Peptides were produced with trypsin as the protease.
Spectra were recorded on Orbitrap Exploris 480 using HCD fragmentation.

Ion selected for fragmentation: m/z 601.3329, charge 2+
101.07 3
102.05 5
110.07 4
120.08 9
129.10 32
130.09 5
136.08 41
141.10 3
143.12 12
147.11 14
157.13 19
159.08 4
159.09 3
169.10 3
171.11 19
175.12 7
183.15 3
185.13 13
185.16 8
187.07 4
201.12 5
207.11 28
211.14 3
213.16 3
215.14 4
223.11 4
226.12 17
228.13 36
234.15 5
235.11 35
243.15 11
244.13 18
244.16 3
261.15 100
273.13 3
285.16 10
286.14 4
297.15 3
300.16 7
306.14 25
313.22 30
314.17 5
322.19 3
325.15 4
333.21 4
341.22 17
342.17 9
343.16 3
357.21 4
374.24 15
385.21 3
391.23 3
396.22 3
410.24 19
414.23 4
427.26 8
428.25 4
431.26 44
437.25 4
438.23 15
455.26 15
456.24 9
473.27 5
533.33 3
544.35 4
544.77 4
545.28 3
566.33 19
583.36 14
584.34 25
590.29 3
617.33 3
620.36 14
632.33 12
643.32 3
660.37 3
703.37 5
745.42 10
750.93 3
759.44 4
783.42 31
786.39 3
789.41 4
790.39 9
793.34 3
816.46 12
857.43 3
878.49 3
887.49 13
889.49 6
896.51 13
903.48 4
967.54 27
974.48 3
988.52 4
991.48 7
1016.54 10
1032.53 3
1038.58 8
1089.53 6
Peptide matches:
1) YAALYSSLVSK | probable
Theoretical neutral mass: 1200.6390 Da
Precursor mass error: +10.2 ppm
Backbone bonds with an ion: 9 of 10
Order not fixed by the main ion series: S7-L8
Fragment ions: 129.10 y1-H2O, 130.09 y1-NH3, 136.08 imm Y, 147.11 y1, 207.11 a2, 234.15 y2, 235.11 b2, 306.14 b3, 333.21 y3, 533.33 y5, 620.36 y6, 783.42 y7, 896.51 y8, 967.54 y9, 1038.58 y10
Apparently also in the isolation window: ALEAALSQIER, charge 2, m/z 600.83; its peaks: 175.12 y1, 185.13 b2, 314.17 b3, 385.21 b4, 456.24 b5, 632.33 y5, 745.42 y6, 816.46 y7, 887.49 y8, 1016.54 y9